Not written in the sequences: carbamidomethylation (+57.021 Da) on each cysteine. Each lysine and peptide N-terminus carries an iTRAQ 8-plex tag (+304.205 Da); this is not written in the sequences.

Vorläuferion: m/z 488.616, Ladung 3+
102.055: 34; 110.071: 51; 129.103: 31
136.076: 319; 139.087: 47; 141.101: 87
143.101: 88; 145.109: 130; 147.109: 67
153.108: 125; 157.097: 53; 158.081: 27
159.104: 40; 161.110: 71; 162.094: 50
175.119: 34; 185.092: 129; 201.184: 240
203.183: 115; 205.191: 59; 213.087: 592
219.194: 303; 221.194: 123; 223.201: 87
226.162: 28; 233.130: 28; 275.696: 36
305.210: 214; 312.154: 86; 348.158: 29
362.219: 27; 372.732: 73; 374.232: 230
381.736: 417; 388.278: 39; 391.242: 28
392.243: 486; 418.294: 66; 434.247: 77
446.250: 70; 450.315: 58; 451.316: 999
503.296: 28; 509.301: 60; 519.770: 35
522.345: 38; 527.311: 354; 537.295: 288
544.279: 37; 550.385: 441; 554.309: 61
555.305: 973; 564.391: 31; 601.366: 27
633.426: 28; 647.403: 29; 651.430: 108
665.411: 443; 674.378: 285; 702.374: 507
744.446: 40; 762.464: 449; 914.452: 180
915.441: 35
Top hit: SYFPDVK
Confidence: confident, 99%
Mods: only the fixed ones
Calculated mass: 1462.8281 Da
Matched intensity: 71%
Backbone bonds with an ion: 6 of 6
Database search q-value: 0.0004
Organism: Phaeodactylum tricornutum
Observed mass: 1462.826 Da
Explained peaks: 451.316 y1, 555.305 b2, 213.087 internal-PD, 702.374 b3, 392.243 b1, 762.464 y4, 665.411 y3, 550.385 y2, 381.736 y4^2+, 527.311 a2, 136.076 imm(Y), 537.295 b2-H2O, 674.378 a3, 305.210 intact tag, 914.452 b5, 185.092 internal-PD-CO, 312.154 internal-PDV, 372.732 y4-H2O^2+, 744.446 y4-H2O, 275.696 y2^2+, 647.403 y3-H2O, 226.162 y1^2+

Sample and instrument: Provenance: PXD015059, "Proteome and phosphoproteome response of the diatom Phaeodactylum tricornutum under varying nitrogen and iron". Organism(s): Phaeodactylum tricornutum. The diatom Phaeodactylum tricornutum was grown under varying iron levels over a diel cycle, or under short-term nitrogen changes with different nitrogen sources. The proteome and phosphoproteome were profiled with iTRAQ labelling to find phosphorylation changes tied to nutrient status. Recorded for this sample: material: cells. The proteins had been digested by trypsin. Spectra were acquired on LTQ Orbitrap Velos.